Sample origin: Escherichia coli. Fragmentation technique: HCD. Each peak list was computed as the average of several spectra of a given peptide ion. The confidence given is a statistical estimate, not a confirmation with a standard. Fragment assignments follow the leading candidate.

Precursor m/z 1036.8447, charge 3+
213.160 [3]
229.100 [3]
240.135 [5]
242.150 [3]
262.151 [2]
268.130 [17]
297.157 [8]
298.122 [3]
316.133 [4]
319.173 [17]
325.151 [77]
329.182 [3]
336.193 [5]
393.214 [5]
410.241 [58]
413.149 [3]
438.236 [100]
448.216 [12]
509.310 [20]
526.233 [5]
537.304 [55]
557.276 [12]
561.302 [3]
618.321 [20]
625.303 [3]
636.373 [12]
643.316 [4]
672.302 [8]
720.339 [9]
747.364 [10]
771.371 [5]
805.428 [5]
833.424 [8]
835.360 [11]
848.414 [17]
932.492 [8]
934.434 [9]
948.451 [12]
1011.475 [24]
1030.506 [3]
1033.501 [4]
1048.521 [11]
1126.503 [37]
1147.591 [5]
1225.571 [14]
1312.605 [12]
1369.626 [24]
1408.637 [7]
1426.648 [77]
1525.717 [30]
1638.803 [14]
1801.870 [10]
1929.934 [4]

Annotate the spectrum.
  262.151 y2
  319.173 y3
  448.216 y4
  561.302 y5
  618.321 y6
  747.364 y7
  848.414 y8
  1011.475 y9
  1126.503 y10
  1225.571 y11
  1312.605 y12
  1369.626 y13
  1426.648 y14
  1525.717 y15
  1638.803 y16
  1801.870 y17
  1929.934 y18
  268.130 b3
  325.151 b4
  438.236 b5
  537.304 b6
  636.373 b7
  1408.637 y14-18
  1048.521 b11-18
  240.135 a3
  297.157 a4
  410.241 a5
  509.310 a6
  213.160 LV internal
  229.100 PM internal
  242.150 LQ internal
  298.122 PMS-18 internal
  316.133 PMS internal
  329.182 SLQ internal
  557.276 PMSLQ internal
  720.339 PMSLQY internal

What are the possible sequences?
Q[Gln->pyro-Glu]GVGLVVDPMSLQYLVGGSVDYTEGLEGSR
Est. probability: 99%

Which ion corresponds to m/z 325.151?
The ion observed at m/z 325.151 is b4. It represents the first 4 residues (QGVG), charge 1+.

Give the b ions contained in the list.
b3, b4, b5, b6 and b7.

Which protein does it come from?
Iron-sulfur cluster insertion protein ErpA (erpA, P0ACC3), residues 65 to 94.

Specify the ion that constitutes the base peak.
m/z 438.236 is b5: the first 5 residues (QGVGL), charge 1+.